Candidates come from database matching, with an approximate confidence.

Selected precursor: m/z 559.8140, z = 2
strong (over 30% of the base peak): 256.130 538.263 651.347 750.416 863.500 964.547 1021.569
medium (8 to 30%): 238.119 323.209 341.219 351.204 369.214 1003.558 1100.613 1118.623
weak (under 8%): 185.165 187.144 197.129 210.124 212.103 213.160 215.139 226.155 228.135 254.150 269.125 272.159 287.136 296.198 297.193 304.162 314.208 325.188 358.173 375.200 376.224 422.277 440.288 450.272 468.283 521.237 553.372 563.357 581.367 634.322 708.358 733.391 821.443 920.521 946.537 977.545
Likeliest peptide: PGTIVLYAER
Confidence: secure, 99%
Next best: none in contention
Modifications: none
Chemical formula: C51H83N13O15
Calculated mass: 1117.6132 Da
Mass error: +0.3 ppm
Matched intensity: 92%
Bond coverage: 8 of 9
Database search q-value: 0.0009
Protein: Small ribosomal subunit protein uS3 (RPS3, P05750)
Location: 81-90
Observed mass: 1117.613 Da
Peptide ends: one end was not made by the enzyme
Residues whose order the peaks leave open: E9-R10
Explained peaks: 185.165 is internal-IV-CO, 187.144 is internal-TI-CO, 197.129 is internal-TI-H2O, 213.160 is internal-IV, 215.139 is internal-TI, 228.135 is a3, 238.119 is b3-H2O, 254.150 is internal-GTI-H2O, 256.130 is b3, 272.159 is internal-GTI, 287.136 is y2-NH3, 296.198 is internal-TIV-H2O, 304.162 is y2, 314.208 is internal-TIV, 341.219 is a4, 351.204 is b4-H2O, 358.173 is y3-NH3, 369.214 is b4, 375.200 is y3, 376.224 is internal-VLY, 440.288 is a5, 450.272 is b5-H2O, 468.283 is b5, 521.237 is y4-NH3, 538.263 is y4, 553.372 is a6, 563.357 is b6-H2O, 581.367 is b6, 634.322 is y5-NH3, 651.347 is y5, 733.391 is y6-NH3, 750.416 is y6, 863.500 is y7, 946.537 is y8-H2O, 964.547 is y8, 1003.558 is y9-H2O, 1021.569 is y9, 1118.623 is parent

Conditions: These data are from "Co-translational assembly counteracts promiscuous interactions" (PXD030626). Biological source: Saccharomyces cerevisiae. The sample: material: affinity pull-down eluate. The proteins were cleaved with trypsin. What were the spectra measured on? Orbitrap Fusion Lumos. Fragment peaks have been charge-reduced to 1+ wherever their charge could be determined.